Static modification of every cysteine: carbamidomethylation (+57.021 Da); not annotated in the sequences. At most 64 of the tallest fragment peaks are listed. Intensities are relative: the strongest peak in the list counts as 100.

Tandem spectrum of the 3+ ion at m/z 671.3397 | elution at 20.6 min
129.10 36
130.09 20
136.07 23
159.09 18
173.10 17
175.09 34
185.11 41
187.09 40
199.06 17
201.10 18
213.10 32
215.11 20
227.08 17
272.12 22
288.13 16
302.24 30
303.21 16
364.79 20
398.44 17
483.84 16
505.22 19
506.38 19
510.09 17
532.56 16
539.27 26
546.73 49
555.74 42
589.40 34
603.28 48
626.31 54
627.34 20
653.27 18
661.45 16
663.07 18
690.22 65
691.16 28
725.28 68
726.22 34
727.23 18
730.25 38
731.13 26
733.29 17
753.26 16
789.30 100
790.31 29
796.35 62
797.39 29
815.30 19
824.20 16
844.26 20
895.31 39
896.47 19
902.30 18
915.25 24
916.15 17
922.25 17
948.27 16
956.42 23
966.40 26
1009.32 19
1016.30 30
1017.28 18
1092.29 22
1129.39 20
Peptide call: VAQDHCLANTLVSPM(+15.99)ALR
Reliability: secure
Could also be: none found
Molecular formula: C84H142N26O27S2; Calculated monoisotopic mass: 2010.9979 Da; Observed mass: 2010.997 Da
Peak identities:
175.09  y1
288.13  y2
603.28  y5
302.24  y5^2
690.22  y6
789.30  y7
902.30  y8
824.20  b7
895.31  b8
1009.32  b9
505.22  b9^2
555.74  b10^2
546.73  b10-H2O^2
691.16  y6 13C
790.31  y7 13C
896.47  b8 13C

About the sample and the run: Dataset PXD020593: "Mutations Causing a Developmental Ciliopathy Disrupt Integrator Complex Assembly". Species listed for the study: Drosophila melanogaster and Homo sapiens. The sample: strain: S2. Digestion enzyme: trypsin. Spectra were acquired on Orbitrap Fusion. Fragment m/z values are accurate only to about 0.5.